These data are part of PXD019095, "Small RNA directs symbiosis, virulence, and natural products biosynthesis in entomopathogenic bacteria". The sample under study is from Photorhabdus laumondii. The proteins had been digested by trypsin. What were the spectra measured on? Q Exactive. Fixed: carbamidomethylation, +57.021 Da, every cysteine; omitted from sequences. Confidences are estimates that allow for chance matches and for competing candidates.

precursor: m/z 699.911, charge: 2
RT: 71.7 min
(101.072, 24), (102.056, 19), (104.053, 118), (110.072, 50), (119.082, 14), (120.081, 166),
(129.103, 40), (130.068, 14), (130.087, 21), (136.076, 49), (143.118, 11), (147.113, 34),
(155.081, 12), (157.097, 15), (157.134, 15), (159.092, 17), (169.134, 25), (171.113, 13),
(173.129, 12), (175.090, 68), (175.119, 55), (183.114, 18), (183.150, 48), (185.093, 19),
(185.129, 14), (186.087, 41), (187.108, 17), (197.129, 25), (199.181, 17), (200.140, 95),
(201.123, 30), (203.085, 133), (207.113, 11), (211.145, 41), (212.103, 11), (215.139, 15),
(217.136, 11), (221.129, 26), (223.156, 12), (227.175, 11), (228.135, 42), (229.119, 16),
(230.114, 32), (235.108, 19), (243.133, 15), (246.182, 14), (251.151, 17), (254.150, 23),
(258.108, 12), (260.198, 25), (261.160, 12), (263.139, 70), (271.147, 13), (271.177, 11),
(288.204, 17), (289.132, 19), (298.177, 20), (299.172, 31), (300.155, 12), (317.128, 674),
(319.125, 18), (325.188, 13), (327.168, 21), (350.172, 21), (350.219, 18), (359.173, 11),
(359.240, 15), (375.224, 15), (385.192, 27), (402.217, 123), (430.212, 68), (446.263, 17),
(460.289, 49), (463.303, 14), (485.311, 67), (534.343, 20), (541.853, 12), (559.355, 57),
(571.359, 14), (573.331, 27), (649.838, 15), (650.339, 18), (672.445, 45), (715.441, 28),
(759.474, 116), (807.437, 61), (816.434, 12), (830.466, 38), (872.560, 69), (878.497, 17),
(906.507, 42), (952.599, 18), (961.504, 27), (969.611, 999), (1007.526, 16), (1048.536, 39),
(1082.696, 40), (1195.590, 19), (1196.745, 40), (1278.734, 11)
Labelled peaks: 175.12 -> y1, 288.20 -> y2, 359.24 -> y3, 460.29 -> y4, 559.36 -> y5, 672.45 -> y6, 759.47 -> y7, 872.56 -> y8, 969.61 -> y9, 485.31 -> y9^2+, 1082.70 -> y10, 541.85 -> y10^2+, 1196.75 -> y11, 203.09 -> b2, 317.13 -> b3, 430.21 -> b4, 271.18 -> y2-NH3, 175.09 -> a2, 289.13 -> a3, 402.22 -> a4, 157.13 -> AL-CO internal, 173.13 -> LS-CO internal, 183.11 -> LS-H2O internal, 183.15 -> LP-CO internal, 185.13 -> AL internal, 186.09 -> AN internal, 200.14 -> NL-CO internal, 201.12 -> LS internal, 211.15 -> LP internal, 228.14 -> NL internal, 298.18 -> PLS internal, 299.17 -> ANL internal, 325.19 -> NLP internal, 104.05 -> imm(M)
Best match: MANLPLSLVTALR - 99%
Calculated mass: 1397.8065 Da; Cleavages seen: 11 of 12; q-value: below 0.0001; Protein: Lipoprotein-releasing ABC transporter permease subunit LolE (lolE, A0A6L9JFN9); Protein positions: 1-13